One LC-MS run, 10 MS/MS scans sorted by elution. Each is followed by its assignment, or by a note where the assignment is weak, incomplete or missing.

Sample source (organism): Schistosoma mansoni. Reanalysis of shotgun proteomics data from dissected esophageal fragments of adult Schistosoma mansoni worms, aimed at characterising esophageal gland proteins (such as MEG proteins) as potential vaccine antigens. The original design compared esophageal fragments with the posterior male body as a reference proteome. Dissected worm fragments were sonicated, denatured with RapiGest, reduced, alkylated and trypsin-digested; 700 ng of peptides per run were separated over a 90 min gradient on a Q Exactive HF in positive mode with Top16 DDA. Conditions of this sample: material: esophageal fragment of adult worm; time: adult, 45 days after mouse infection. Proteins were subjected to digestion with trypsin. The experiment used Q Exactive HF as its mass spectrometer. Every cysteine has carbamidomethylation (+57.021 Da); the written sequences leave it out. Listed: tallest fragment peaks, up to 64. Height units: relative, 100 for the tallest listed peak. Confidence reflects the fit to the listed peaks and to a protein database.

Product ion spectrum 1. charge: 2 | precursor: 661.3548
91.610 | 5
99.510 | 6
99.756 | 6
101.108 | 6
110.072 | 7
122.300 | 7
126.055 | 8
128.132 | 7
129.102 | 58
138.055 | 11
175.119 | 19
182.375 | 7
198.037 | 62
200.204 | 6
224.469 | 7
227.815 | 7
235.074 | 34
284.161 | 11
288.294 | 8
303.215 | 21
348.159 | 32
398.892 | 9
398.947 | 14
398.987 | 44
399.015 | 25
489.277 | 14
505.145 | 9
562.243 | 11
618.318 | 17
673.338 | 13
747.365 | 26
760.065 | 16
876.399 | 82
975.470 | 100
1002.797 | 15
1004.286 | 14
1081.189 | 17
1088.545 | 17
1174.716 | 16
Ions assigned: -
Rank 1: no confident match

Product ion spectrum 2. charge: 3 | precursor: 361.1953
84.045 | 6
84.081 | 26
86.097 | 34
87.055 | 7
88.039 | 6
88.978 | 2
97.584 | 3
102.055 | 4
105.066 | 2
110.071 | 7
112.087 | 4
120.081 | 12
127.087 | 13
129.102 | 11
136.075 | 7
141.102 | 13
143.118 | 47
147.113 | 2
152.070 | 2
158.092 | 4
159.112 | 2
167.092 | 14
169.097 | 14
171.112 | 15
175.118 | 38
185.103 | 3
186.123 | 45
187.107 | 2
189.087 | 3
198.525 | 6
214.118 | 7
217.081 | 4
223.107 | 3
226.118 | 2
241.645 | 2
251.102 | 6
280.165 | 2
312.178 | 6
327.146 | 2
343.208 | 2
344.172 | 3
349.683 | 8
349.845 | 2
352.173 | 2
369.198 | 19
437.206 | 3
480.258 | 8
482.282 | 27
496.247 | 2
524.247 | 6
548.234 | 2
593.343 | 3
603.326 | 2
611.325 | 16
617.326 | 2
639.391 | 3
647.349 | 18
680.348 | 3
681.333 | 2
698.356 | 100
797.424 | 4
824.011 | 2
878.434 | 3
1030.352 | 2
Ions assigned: -
Rank 1: no peptide assigned

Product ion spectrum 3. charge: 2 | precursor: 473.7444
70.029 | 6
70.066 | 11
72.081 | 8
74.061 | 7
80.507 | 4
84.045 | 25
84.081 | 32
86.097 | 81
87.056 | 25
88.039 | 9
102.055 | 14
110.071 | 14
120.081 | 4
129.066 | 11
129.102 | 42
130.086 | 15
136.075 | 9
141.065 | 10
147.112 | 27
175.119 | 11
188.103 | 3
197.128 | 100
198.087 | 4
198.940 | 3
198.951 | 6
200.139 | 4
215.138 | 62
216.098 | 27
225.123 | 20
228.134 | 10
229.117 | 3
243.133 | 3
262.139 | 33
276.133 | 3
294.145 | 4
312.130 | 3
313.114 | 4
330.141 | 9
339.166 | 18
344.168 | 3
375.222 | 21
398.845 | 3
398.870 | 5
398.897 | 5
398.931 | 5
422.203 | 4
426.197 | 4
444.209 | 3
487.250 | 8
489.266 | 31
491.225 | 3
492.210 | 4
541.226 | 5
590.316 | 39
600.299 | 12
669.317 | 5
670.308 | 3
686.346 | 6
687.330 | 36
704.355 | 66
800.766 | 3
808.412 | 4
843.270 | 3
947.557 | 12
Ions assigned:
147.112,y1
262.139,y2
375.222,y3
489.266,y4
590.316,y5
704.355,y6
243.133,b2
129.102,y1-H2O
130.086,y1-NH3
686.346,y6-H2O
687.330,y6-NH3
344.168,y6-NH3++
225.123,b2-H2O
339.166,b3-H2O
102.055,a1
215.138,a2
188.103,int. NT-CO
198.087,int. NT-H2O
200.139,int. LN-CO
216.098,int. NT
228.134,int. LN
229.117,int. LD
312.130,int. NTN-H2O
330.141,int. NTN
444.209,int. TNLD
74.061,T immonium
84.045,E-H2O immonium
84.081,K-NH3 immonium
86.097,L/I immonium
87.056,N immonium
88.039,D immonium
Rank 1: ELNTNLDK (secure, 99%)
Elemental formula: C39H67N11O16
Precursor error: -2.6 ppm
Residues the ladder does not order: E1-L2

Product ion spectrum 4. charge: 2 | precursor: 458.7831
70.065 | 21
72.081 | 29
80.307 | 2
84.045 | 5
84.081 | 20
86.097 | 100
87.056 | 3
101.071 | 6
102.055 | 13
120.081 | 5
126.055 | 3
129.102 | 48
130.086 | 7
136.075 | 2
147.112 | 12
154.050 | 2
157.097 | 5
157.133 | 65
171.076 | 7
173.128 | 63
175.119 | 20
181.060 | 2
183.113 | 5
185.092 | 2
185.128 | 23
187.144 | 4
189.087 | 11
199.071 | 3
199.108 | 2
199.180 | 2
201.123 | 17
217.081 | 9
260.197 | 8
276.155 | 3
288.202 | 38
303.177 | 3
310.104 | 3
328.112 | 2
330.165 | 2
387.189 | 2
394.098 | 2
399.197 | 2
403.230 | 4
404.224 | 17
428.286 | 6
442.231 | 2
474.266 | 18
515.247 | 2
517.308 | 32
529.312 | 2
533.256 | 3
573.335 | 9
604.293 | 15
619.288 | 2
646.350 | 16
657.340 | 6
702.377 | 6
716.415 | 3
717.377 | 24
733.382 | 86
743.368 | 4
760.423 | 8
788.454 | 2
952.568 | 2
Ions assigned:
147.112,y1
260.197,y2
428.286,y4
788.454,y7
129.102,y1-H2O
130.086,y1-NH3
70.065,P immonium
72.081,V immonium
84.081,K-NH3 immonium
86.097,L/I immonium
87.056,N immonium
120.081,F immonium
Rank 1: KVFNPAIK (uncertain, 50%)
Probable second peptide in the scan: ALSEITQR, 2+, precursor 459.26. Ions: y1 175.119, b2 185.128, y2 303.177, y3 404.224, y4 517.308, y5 646.350, y6 733.382

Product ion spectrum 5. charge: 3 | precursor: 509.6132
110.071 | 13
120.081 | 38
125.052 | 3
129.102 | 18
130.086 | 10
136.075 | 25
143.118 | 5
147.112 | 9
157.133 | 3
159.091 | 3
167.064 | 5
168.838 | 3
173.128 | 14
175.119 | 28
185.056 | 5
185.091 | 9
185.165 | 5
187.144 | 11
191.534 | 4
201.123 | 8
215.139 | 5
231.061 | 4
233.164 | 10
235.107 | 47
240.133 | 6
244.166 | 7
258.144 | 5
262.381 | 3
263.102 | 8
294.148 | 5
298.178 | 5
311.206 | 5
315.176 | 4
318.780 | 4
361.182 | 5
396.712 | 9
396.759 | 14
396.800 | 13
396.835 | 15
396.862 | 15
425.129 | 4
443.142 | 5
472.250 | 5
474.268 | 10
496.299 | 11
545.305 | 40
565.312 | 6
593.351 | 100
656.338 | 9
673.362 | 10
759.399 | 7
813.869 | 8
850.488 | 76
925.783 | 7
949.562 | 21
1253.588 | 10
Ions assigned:
175.119,y1
496.299,y4
593.351,y5
850.488,y8
949.562,y9
263.102,b2
235.107,a2
173.128,int. TV-CO
187.144,int. TL-CO
201.123,int. TV
215.139,int. TL
240.133,int. VGT-H2O
258.144,int. VGT
298.178,int. TVP
110.071,H immonium
120.081,F immonium
Rank 1: DFTTLVGTVPHAIR (favoured, 70%)
Probable second peptide in the scan: DDETMYVQALADR, 3+, precursor 509.56. Ions: b2 231.061, y3 361.182, y4 474.268, y5 545.305, y6 673.362

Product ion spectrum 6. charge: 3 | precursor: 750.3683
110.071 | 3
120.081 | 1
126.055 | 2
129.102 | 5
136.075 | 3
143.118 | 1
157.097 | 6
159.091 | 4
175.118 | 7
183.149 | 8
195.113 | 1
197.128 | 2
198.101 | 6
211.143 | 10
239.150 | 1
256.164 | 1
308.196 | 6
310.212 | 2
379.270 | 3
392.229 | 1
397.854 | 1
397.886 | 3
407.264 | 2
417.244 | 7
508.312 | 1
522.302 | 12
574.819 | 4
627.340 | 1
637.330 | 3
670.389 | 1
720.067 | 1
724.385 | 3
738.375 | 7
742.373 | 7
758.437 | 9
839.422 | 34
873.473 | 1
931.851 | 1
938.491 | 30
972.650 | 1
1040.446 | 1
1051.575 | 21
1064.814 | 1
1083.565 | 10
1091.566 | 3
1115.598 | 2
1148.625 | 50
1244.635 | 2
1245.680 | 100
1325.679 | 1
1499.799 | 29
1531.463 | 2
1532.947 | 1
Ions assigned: -
Rank 1: none found
A peptide near this m/z would explain some peaks: GVVPPLVTTDFISR, 2+, precursor 750.92. Ions: b2 157.097, y1 175.118, b3 256.164, y4 522.302, y5 637.330, y6 738.375, y7 839.422, y8 938.491, y9 1051.575, y10 1148.625, y11 1245.680

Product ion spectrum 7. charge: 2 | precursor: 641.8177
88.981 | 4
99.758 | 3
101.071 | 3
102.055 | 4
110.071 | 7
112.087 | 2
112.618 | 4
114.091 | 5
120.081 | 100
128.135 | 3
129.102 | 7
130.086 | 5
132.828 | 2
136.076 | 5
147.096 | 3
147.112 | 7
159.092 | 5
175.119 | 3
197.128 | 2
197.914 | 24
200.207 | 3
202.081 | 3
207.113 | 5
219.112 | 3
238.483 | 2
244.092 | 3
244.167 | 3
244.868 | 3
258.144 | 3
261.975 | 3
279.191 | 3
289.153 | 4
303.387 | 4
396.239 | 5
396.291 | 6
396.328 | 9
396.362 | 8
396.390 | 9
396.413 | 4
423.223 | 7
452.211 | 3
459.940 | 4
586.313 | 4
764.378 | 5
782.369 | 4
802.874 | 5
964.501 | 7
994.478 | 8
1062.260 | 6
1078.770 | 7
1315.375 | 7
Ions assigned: -
Rank 1: none found

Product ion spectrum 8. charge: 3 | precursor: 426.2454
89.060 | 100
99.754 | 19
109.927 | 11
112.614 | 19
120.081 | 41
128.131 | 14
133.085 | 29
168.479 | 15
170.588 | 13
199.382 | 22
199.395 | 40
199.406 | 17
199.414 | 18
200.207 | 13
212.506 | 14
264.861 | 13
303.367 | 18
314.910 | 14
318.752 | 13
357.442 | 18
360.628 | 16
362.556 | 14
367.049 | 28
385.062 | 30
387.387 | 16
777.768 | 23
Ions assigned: -
Rank 1: no reliable match

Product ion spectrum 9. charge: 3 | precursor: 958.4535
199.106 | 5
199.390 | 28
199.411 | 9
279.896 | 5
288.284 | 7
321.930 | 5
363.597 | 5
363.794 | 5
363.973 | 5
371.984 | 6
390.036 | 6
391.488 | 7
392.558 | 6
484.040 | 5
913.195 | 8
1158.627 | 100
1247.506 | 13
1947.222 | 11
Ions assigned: -
Rank 1: unassigned

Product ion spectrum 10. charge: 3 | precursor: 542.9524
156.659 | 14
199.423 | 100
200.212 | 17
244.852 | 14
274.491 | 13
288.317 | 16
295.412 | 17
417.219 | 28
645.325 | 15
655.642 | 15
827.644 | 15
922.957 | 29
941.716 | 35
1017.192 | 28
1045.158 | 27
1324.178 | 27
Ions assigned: -
Rank 1: no reliable match